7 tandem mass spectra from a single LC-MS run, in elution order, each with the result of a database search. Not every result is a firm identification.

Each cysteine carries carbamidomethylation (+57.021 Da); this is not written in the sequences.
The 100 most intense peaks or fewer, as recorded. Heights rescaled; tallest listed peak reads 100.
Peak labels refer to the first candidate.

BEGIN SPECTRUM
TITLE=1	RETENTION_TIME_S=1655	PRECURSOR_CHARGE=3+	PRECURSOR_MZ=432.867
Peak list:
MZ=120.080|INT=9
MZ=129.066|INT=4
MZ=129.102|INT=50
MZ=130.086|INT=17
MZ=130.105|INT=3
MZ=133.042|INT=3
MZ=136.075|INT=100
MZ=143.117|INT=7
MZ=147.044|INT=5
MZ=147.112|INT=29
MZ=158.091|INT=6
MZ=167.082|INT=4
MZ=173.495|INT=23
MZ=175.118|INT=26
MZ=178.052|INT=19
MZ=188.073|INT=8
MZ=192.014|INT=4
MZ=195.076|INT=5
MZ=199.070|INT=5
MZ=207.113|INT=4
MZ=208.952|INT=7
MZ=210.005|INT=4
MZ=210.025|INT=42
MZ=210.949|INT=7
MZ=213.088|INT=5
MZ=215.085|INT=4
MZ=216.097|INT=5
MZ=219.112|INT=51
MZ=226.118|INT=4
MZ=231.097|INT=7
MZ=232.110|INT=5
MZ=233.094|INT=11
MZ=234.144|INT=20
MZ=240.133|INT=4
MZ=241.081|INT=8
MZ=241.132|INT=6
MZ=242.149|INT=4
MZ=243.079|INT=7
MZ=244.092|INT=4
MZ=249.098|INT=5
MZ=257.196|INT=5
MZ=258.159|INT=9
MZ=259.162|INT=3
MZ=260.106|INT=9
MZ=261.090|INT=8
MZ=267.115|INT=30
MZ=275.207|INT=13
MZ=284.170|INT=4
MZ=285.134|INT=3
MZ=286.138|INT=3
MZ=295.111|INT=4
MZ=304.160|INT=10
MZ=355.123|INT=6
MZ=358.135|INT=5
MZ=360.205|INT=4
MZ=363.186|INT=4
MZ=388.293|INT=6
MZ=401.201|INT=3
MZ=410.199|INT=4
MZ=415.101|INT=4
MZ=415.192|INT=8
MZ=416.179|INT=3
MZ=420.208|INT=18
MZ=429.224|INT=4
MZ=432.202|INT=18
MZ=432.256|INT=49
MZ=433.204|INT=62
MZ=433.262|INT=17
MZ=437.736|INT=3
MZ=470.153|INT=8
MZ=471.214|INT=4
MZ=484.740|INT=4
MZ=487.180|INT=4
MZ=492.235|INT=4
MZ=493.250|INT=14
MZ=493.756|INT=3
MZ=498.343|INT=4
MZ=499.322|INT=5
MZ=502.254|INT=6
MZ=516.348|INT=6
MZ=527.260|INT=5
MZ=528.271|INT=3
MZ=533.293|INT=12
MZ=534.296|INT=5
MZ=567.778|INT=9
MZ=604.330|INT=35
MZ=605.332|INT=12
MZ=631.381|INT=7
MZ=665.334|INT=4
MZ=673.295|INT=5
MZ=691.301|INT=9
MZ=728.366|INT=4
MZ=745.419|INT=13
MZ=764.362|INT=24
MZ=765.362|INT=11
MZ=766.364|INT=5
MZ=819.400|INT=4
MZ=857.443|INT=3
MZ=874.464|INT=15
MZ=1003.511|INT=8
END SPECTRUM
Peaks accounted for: 175.118: y1, 304.160: y5++, 120.080: F immonium, 158.091: y1-NH3, 216.097: a2, 527.260: y9++, 244.092: b2, 819.400: y7, 410.199: y7++, 401.201: y7-H2O++
Top hit: DQFSPDDFLGR (prob. 70%)
Further peaks fit a co-eluting peptide: VCALGESK/2 at m/z 432.22, with 147.112: y1, 234.144: y2, 260.106: b2, 363.186: y3, 420.208: y4, 533.293: y5, 604.330: y6, 764.362: y7

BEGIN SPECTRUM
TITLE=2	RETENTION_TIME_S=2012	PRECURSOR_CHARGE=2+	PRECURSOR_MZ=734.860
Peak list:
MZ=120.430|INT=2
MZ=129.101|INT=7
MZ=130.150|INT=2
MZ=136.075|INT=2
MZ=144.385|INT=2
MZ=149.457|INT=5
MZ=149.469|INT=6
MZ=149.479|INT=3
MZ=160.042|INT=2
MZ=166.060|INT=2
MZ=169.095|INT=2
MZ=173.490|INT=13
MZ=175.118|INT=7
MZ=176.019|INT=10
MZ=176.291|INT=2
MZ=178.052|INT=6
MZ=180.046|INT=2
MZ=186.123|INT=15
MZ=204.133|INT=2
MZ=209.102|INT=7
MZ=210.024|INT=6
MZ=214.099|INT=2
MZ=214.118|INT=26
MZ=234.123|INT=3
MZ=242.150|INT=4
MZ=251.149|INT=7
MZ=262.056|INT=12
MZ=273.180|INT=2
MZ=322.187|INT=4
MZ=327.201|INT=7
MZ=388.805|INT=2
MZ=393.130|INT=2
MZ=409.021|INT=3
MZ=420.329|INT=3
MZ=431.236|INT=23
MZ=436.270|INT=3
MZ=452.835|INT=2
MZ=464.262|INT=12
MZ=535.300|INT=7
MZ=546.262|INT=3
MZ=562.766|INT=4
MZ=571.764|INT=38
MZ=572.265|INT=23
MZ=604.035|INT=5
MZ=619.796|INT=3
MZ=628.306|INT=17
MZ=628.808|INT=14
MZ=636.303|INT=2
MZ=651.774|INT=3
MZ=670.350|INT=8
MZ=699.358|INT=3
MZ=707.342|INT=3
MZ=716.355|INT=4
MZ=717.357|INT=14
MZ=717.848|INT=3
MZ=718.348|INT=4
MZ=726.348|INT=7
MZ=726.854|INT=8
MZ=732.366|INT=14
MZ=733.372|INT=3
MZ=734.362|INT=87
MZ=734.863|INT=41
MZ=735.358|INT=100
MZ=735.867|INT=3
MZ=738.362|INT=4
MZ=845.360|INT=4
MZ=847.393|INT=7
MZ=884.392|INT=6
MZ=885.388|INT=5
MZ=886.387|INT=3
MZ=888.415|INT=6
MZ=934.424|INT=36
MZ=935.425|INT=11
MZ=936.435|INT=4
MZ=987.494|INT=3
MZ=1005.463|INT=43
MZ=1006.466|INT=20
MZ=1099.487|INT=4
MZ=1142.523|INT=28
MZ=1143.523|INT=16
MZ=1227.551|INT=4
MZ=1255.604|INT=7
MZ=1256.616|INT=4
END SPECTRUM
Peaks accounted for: 1005.463: y10, 734.863: precursor++, 571.764: y11++, 934.424: y9, 1142.523: y11, 214.118: b2, 572.265: y11++ 13C, 431.236: y4, 1006.466: y10 13C, 628.306: y12++, 1143.523: y11 13C, 186.123: a2, 628.808: y12++ 13C, 732.366: y7, 464.262: b4, 935.425: y9 13C, 726.854: precursor-NH3++ 13C, 209.102: HA internal, 327.201: b3, 1255.604: y12, 175.118: y1, 726.348: precursor-NH3++, 847.393: y8, 251.149: IH internal, 535.300: b5, 1256.616: y12 13C, 936.435: y9 13C2, 322.187: IHA internal, 436.270: a4, 546.262: y5, 619.796: y12-NH3++, 733.372: y7 13C
Top hit: NVIHASDSVDGAQR (prob. 99%)
Elemental formula: C59H97N21O23; Calculated monoisotopic mass: 1467.7066 Da; Source protein: Nucleoside diphosphate kinase, mitochondrial (Nme4, Q9WV84); Residues whose order the peaks leave open: N1-V2, S8-V9, G11-Q13

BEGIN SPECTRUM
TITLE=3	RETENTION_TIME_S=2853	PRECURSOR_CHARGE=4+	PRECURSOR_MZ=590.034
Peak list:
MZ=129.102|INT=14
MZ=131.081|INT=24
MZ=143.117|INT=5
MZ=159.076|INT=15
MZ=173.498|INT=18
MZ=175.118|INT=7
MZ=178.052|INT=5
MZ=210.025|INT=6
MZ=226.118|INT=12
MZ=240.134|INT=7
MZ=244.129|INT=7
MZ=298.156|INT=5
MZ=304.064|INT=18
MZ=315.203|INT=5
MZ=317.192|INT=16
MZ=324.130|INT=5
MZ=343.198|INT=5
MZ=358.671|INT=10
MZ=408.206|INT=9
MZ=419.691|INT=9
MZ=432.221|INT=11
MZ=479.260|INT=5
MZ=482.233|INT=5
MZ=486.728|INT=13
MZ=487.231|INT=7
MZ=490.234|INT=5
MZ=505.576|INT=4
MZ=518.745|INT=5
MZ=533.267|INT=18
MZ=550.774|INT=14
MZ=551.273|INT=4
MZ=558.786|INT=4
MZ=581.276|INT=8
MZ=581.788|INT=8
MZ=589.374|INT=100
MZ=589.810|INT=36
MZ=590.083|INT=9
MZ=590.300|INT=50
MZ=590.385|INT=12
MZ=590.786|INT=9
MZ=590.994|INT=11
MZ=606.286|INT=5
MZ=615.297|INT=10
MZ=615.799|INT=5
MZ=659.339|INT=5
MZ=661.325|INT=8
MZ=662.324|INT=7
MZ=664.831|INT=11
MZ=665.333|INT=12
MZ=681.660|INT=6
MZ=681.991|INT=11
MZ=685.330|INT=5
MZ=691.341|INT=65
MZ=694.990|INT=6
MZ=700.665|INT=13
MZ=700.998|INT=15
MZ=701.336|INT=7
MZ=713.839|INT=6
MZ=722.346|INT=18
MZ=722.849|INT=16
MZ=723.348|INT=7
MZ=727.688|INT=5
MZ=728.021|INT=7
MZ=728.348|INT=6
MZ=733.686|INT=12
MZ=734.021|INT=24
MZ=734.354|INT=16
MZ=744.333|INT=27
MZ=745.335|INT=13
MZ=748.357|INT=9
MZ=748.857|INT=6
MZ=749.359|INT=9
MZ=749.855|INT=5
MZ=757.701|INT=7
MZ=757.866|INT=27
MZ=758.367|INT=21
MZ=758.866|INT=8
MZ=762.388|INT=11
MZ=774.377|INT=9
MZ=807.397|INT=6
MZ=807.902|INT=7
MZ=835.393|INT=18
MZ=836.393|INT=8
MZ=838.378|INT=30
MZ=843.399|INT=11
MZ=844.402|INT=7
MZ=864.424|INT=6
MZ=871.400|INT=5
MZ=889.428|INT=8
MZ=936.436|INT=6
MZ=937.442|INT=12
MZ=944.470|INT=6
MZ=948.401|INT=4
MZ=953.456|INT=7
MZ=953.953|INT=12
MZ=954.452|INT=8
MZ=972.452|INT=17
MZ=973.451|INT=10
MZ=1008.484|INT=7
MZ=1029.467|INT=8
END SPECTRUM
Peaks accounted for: 744.333: b7, 757.866: y14++, 734.021: y20+++ 13C, 131.081: a2, 758.367: y14++ 13C, 722.346: y13++, 835.393: y8, 533.267: y5, 972.452: y9, 722.849: y13++ 13C, 317.192: y3, 734.354: y20+++ 13C2, 159.076: b2, 700.998: y19+++ 13C, 550.774: y10++, 486.728: y9++, 700.665: y19+++, 745.335: b7 13C, 665.333: y12++ 13C, 953.953: y17++ 13C, 733.686: y20+++, 664.831: y12++, 432.221: y4, 843.399: b8, 681.991: y18+++ 13C, 615.297: y11++, 973.451: y9 13C, 748.357: y7, 749.359: y7 13C, 581.276: b6, 661.325: y6, 1029.467: b10, 836.393: y8 13C, 954.452: y17++ 13C2, 758.866: y14++ 13C2, 953.456: y17++, 723.348: y13++ 13C2, 240.134: b3-H2O, 487.231: y9++ 13C, 175.118: y1, 662.324: y6 13C, 807.902: y15++ 13C, 844.402: b8 13C, 701.336: y19+++ 13C2, 807.397: y15++, 713.839: y13-NH3++, 681.660: y18+++, 324.130: GHE internal, 615.799: y11++ 13C, 606.286: y11-H2O++, 482.233: EKHS internal, 551.273: y10++ 13C, 505.576: y14+++
Top hit: SAVGHEYVADVEKHSSQTDAAR (prob. 99%)
Elemental formula: C98H153N31O37; Calculated monoisotopic mass: 2356.1044 Da; Source protein: Hematopoietic lineage cell-specific protein (Hcls1, P49710); Residues whose order the peaks leave open: S1-A2
Further peaks fit a co-eluting peptide: ATAVM[Oxidation]PDGQFK/2 at m/z 590.79, with 244.129: b3, 343.198: b4, 479.260: y4, 490.234: b5, 691.341: y6, 838.378: y7, 937.442: y8, 1008.484: y9

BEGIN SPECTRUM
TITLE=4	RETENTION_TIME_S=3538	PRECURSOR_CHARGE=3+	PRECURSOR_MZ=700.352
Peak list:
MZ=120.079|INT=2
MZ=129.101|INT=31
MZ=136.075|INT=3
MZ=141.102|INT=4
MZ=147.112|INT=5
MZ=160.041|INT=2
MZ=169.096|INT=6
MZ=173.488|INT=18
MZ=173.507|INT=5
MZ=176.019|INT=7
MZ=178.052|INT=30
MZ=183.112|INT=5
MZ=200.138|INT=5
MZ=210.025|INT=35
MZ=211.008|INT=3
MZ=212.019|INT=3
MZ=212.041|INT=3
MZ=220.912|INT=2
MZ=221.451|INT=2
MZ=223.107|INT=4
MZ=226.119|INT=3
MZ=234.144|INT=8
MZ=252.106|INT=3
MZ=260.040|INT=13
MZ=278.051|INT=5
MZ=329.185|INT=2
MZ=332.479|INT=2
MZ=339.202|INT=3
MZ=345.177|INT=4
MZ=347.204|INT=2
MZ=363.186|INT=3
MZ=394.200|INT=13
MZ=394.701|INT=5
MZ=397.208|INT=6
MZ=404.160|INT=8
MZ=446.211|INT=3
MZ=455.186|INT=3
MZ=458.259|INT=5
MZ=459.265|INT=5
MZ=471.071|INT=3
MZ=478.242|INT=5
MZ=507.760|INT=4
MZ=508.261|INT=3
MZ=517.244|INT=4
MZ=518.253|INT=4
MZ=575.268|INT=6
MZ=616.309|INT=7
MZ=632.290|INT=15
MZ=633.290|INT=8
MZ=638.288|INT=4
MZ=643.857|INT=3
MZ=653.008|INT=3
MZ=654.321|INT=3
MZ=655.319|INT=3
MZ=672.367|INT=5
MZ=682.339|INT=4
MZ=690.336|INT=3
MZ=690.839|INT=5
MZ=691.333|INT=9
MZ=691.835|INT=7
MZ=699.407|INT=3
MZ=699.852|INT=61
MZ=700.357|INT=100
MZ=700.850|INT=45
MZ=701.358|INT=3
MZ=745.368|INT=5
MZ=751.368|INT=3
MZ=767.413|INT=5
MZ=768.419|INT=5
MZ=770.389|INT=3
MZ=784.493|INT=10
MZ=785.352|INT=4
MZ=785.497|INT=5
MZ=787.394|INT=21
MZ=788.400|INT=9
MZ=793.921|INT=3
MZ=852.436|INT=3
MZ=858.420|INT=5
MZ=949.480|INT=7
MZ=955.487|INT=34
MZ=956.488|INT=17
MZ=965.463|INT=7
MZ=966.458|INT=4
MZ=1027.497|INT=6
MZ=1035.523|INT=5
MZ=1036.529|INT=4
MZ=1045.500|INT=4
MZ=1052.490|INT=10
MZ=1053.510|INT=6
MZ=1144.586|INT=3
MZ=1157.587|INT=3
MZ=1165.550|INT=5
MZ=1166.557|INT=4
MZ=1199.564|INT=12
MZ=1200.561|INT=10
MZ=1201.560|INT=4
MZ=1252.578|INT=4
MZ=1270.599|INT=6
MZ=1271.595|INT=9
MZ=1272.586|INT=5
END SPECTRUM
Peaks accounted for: 955.487: y10, 129.101: y1-H2O, 787.394: y8, 956.488: y10 13C, 394.200: y8++, 788.400: y8 13C, 616.309: b6, 1027.497: b11-H2O, 147.112: y1, 858.420: y9, 478.242: y10++, 394.701: y8++ 13C, 518.253: y5, 1045.500: b11, 1144.586: b12, 770.389: b8, 690.336: y7, 226.119: APG internal, 329.185: y3-H2O
Top hit: VKDMAAPGTSSVPAPTAGNAEK (prob. 90%)
Elemental formula: C88H147N25O32S; Calculated monoisotopic mass: 2098.0365 Da; Source protein: Probable ATP-dependent RNA helicase DDX46 (Ddx46, Q569Z5); Residues whose order the peaks leave open: V1-A6, P7-G8, T9-S11, T16-A17, G18-E21
Further peaks fit a co-eluting peptide: KAFSGYLGPDESK/2 at m/z 699.85, with 200.138: b2, 234.144: y2, 347.204: b3, 363.186: y3, 575.268: y5, 632.290: y6, 654.321: b6, 745.368: y7, 1052.490: y10, 1165.550: b11, 1252.578: b12, 1270.599: y12

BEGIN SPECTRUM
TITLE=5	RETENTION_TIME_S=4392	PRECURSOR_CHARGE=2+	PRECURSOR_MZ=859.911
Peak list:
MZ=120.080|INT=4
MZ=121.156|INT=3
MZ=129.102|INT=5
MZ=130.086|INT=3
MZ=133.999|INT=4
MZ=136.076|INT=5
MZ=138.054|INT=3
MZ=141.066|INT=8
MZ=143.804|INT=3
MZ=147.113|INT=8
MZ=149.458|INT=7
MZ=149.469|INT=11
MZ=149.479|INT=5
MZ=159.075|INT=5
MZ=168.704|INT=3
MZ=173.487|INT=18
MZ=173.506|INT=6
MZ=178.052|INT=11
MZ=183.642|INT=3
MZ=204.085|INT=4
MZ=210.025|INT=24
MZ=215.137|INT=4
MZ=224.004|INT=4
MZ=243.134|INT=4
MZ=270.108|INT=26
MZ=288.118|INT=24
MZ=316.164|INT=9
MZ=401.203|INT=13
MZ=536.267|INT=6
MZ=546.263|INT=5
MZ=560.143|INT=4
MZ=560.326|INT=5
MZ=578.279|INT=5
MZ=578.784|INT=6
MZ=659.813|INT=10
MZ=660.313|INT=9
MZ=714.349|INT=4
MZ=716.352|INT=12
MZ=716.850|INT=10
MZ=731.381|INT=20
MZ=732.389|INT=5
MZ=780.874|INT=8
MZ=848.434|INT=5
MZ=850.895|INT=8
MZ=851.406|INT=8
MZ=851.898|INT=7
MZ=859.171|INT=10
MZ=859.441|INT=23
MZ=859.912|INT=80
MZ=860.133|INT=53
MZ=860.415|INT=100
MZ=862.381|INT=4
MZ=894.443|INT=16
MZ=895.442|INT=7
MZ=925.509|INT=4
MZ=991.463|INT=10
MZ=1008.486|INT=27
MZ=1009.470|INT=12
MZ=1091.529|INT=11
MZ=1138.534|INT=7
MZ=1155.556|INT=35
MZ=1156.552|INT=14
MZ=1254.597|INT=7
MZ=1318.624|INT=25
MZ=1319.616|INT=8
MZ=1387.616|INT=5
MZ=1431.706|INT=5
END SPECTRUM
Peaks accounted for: 860.415: precursor++ 13C, 859.912: precursor++, 1155.556: y9, 1008.486: y8, 270.108: b3-H2O, 1318.624: y10, 288.118: b3, 731.381: y6, 894.443: y7, 1156.552: y9 13C, 401.203: b4, 716.352: y11++, 659.813: y10++, 716.850: y11++ 13C, 991.463: y8-NH3, 660.313: y10++ 13C, 850.895: precursor-H2O++, 141.066: b2-H2O, 147.113: y1, 1319.616: y10 13C, 780.874: y12++, 1138.534: y9-NH3, 895.442: y7 13C, 578.784: y9++ 13C, 732.389: y6 13C, 578.279: y9++, 159.075: b2, 136.076: Y immonium, 1431.706: y11, 546.263: b5-H2O, 129.102: y1-H2O, 215.137: EL-CO internal, 714.349: y6-NH3, 243.134: EL internal, 120.080: F immonium, 130.086: y1-NH3
Top hit: GTELYFNYGNRQEK (prob. 99%)
Elemental formula: C76H111N21O25; Calculated monoisotopic mass: 1717.8060 Da; Source protein: Macrophage mannose receptor 1 (Mrc1, Q61830); Residues whose order the peaks leave open: G1-T2, G9-E13

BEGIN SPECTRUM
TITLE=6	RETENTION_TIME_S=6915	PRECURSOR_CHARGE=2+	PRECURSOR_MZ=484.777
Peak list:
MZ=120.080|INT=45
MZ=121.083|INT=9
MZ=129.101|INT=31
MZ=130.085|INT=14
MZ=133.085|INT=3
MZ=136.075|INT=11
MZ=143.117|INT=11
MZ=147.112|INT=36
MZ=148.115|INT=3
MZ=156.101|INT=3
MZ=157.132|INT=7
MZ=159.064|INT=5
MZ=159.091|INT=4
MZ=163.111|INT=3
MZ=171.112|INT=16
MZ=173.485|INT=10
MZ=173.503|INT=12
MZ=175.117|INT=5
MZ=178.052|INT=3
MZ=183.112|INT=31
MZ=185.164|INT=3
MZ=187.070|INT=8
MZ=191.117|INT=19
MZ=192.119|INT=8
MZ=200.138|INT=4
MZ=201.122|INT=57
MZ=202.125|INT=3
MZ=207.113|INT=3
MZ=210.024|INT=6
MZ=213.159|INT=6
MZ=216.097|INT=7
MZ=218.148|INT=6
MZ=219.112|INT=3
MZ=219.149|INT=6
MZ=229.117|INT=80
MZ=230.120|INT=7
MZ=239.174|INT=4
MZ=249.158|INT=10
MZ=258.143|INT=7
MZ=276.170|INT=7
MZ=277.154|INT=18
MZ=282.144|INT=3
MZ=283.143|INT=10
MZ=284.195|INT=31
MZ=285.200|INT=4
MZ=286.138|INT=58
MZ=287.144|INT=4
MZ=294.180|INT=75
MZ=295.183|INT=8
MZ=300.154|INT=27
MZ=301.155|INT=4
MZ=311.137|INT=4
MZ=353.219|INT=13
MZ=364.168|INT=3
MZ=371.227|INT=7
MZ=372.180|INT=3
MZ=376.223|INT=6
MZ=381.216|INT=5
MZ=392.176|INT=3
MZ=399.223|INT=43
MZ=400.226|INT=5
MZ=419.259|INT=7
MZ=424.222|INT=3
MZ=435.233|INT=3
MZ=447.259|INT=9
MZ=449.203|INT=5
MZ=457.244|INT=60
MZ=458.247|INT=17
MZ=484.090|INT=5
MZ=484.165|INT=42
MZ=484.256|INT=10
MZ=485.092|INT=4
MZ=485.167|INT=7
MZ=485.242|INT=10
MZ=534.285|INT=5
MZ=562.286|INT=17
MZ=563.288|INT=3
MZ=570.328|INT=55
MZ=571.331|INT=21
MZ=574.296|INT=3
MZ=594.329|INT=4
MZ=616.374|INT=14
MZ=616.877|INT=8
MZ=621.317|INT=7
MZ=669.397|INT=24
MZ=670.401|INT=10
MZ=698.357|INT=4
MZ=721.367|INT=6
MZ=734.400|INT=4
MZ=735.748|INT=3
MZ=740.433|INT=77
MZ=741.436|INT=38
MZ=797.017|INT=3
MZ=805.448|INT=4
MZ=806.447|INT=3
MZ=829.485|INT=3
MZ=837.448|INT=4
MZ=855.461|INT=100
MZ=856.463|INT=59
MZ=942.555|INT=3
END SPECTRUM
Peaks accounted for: 855.461: y7, 229.117: b2, 740.433: y6, 294.180: y2, 457.244: y3, 856.463: y7 13C, 286.138: DAV internal, 201.122: a2, 570.328: y4, 120.080: F immonium, 399.223: b4, 741.436: y6 13C, 147.112: y1, 284.195: AVL internal, 129.101: y1-H2O, 300.154: b3, 669.397: y5, 571.331: y4 13C, 277.154: y2-NH3, 458.247: y3 13C, 171.112: AV internal, 130.085: y1-NH3, 143.117: AV-CO internal, 136.075: Y immonium, 670.401: y5 13C, 283.143: YF-CO internal, 447.259: AVLY internal, 121.083: F immonium 13C, 295.183: y2 13C, 187.070: DA internal, 371.227: a4, 276.170: y2-H2O, 230.120: b2 13C, 376.223: VLY internal, 213.159: VL internal, 400.226: b4 13C, 381.216: b4-H2O, 301.155: b3 13C, 837.448: y7-H2O, 311.137: YF internal, 285.200: AVL internal 13C, 287.144: DAV internal 13C, 185.164: VL-CO internal, 282.144: b3-H2O, 202.125: a2 13C, 424.222: LYF internal, 148.115: y1 13C
Top hit: IDAVLYFK (prob. 99%)
Elemental formula: C48H73N9O12; Calculated monoisotopic mass: 967.5379 Da; Source protein: Macrophage metalloelastase (Mmp12, P34960); Residues whose order the peaks leave open: none

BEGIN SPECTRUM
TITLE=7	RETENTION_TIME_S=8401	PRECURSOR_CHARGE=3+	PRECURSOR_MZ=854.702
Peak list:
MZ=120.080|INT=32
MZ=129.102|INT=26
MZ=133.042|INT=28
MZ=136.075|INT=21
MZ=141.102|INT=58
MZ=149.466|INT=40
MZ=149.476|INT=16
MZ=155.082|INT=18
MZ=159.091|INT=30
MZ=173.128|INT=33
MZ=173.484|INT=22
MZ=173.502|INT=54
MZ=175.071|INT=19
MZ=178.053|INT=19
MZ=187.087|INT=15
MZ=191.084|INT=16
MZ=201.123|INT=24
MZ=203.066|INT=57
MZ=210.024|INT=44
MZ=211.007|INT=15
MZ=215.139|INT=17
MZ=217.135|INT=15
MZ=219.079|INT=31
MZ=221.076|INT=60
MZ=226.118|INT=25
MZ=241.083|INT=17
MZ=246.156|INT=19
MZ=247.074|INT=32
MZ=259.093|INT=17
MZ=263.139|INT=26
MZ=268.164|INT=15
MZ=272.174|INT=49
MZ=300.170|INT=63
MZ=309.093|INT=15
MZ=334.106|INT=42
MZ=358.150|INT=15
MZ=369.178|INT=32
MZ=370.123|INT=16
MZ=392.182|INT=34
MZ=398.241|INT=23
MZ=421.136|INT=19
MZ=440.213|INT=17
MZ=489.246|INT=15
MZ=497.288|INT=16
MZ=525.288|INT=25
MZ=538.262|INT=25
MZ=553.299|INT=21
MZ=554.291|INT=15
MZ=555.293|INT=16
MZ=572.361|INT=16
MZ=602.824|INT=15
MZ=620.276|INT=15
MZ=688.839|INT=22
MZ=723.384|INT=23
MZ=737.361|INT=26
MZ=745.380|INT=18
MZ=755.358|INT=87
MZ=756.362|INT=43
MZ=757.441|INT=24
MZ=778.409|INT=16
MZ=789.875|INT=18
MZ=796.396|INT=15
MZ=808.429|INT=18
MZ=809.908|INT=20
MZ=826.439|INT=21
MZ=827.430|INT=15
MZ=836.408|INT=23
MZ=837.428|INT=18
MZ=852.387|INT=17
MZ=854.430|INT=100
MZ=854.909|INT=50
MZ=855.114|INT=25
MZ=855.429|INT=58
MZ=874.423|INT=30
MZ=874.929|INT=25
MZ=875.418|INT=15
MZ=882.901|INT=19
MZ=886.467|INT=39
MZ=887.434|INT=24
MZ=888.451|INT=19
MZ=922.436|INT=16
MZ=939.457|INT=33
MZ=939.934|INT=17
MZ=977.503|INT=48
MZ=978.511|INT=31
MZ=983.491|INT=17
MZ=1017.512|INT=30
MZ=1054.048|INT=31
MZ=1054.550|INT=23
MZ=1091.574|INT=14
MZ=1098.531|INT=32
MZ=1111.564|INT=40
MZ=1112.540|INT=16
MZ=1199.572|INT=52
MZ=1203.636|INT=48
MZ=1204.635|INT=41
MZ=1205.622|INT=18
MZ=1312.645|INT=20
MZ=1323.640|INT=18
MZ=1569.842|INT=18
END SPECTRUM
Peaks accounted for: 300.170: b2, 221.076: y2, 203.066: y2-H2O, 272.174: a2, 334.106: y3-H2O, 120.080: F immonium, 159.091: W immonium, 874.423: b15++, 133.042: C(cam) immonium, 874.929: b15++ 13C, 688.839: b12++, 809.908: b14++, 421.136: y4-H2O, 745.380: b13++
Top hit: IWGPAPFIDHQNIEEECSSMDS (prob. 90%)
Elemental formula: C110H160N28O39S2; Calculated monoisotopic mass: 2561.0839 Da; Source protein: WD repeat-containing protein 26 (Wdr26, Q8C6G8); Residues whose order the peaks leave open: I1-W2, G3-N12, E16-M20, D21-S22

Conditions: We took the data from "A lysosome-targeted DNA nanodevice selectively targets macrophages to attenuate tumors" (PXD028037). Origin (species): Mus musculus. The digestion used trypsin. Instrument: Orbitrap Fusion Lumos; fragmentation: HCD.